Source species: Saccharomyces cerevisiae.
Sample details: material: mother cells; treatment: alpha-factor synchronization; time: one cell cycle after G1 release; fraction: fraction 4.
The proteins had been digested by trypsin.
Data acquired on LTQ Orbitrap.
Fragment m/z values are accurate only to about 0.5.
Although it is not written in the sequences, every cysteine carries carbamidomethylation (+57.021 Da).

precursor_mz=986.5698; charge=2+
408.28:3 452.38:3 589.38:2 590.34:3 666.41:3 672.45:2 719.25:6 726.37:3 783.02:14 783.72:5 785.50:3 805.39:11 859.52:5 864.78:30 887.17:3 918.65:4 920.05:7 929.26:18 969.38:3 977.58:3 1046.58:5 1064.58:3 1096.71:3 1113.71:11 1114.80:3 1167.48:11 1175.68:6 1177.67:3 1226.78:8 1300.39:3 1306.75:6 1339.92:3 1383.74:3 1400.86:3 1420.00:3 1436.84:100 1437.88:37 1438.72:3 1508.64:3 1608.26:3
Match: DEYKPILQSLIVEALLK (confidence 99%)
Bond coverage: 9 of 16; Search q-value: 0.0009; Species: Saccharomyces cerevisiae; Observed mass: 1971.125 Da; Residues the ladder does not order: Q8-L10, V12-K17
Peaks accounted for:
b3 408.28
y6 672.45
y14++ 783.02
y7 785.50
b7 859.52
y15++ 864.78
y16-H2O++ 920.05
y16++ 929.26
b8-H2O 969.38
precursor-H2O++ 977.58
a9 1046.58
y10-NH3 1096.71
y10 1113.71
y10 13C 1114.80
y11 1226.78
y12 1339.92
y13-NH3 1420.00
y13 1436.84
y13 13C 1437.88